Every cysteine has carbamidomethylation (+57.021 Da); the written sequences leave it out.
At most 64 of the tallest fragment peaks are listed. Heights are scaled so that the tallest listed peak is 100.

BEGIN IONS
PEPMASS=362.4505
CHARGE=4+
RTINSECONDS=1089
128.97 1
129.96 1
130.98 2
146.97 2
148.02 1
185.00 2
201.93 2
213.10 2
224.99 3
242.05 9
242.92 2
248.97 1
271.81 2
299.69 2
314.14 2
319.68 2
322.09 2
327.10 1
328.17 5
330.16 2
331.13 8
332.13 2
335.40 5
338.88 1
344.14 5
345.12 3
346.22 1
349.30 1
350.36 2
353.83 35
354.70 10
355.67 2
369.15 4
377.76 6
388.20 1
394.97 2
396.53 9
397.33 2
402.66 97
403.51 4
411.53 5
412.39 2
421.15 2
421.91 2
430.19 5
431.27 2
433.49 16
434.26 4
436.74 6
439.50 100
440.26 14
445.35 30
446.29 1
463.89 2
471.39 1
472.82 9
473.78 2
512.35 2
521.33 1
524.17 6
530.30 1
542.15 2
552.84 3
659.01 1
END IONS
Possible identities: unassigned
Observed mass: 1445.773 Da

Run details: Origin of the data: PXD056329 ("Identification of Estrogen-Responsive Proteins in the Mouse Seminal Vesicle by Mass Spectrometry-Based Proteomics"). Sample source (organism): Mus musculus. Peptides were produced with trypsin as the protease. Recorded on LTQ Orbitrap Velos. Fragment tolerance: 0.5 m/z.